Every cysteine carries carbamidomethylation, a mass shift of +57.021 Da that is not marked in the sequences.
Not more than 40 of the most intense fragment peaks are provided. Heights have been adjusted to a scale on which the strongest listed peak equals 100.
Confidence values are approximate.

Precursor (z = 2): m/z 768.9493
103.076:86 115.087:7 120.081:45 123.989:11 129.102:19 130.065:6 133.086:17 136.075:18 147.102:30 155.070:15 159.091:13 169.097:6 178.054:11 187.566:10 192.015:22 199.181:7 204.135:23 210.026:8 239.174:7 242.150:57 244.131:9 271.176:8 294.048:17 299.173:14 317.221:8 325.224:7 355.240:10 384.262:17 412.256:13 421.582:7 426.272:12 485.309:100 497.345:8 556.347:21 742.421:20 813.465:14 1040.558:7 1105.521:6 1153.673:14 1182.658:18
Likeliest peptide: AGLIGLAQAWAPALGK (99%)
PTMs: none | Chemical formula: C72H117N19O18 | Calculated monoisotopic mass: 1535.8824 Da | Intensity explained: 44% | Bonds covered: 9 of 15 | Measured neutral mass: 1535.884 Da
Assignments: 129.102 (y1-H2O); 159.091 (immonium W); 204.135 (y2); 242.150 (b3); 317.221 (y3); 355.240 (b4); 384.262 (a5); 412.256 (b5); 485.309 (y5); 556.347 (y6); 742.421 (y7); 813.465 (y8); 1182.658 (y12)

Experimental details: Enzyme: trypsin. Acquisition instrument: Orbitrap Fusion. Fragment peaks have been charge-reduced to 1+ wherever their charge could be determined.